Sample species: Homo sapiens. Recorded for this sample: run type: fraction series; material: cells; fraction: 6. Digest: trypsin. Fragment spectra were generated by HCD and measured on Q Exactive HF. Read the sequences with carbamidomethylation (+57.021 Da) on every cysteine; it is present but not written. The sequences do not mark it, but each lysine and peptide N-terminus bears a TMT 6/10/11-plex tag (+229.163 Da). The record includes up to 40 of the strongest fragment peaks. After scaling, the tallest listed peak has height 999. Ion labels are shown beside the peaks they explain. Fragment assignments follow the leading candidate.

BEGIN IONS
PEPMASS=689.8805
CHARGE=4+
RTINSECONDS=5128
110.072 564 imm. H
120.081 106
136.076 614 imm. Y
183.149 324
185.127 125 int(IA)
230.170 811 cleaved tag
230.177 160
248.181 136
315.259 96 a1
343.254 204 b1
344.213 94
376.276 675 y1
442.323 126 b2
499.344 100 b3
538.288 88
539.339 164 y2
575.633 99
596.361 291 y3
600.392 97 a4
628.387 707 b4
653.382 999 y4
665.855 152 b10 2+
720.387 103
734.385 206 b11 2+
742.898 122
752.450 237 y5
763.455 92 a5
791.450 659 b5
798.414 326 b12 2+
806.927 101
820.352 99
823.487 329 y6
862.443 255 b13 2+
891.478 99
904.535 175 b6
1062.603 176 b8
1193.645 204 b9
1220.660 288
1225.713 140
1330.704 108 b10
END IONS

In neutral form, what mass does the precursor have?
2755.493 Da, obtained as 4 × (m/z − 1.00728).

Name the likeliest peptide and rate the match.
IVGEYLTGMHHQQPIAVGGYK (99%)

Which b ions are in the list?
b1, b2, b3, b4, b5, b6, b8, b9, b10, b11, b12 and b13.

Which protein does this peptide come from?
[Pyruvate dehydrogenase [acetyl-transferring]]-phosphatase 1, mitochondrial (PDP1, Q9P0J1), residues 432 to 452.

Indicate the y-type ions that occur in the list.
y1, y2, y3, y4, y5 and y6.